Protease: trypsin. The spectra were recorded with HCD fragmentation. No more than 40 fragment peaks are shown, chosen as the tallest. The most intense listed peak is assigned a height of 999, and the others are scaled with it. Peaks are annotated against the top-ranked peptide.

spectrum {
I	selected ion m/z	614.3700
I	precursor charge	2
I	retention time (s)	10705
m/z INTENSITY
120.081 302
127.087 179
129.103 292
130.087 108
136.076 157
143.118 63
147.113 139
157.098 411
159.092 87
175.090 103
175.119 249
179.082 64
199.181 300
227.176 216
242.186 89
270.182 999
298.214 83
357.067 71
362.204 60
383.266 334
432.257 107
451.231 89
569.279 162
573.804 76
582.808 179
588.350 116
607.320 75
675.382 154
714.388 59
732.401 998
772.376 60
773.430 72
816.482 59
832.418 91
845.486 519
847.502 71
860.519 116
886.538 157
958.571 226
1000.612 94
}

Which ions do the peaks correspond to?
129.103 is a1; 157.098 is b1; 175.119 is y1; 199.181 is int(LL-CO); 227.176 is int(LL); 242.186 is a2; 270.182 is b2; 383.266 is b3; 432.257 is y4; 588.350 is y6; 675.382 is y7; 714.388 is y8-H2O; 732.401 is y8; 845.486 is y9; 958.571 is y10

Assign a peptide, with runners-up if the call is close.
(carb)-LLLLGSGVGTVR (0.90)

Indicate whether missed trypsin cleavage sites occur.
None present.

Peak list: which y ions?
y1, y4, y6, y7, y8, y9 and y10.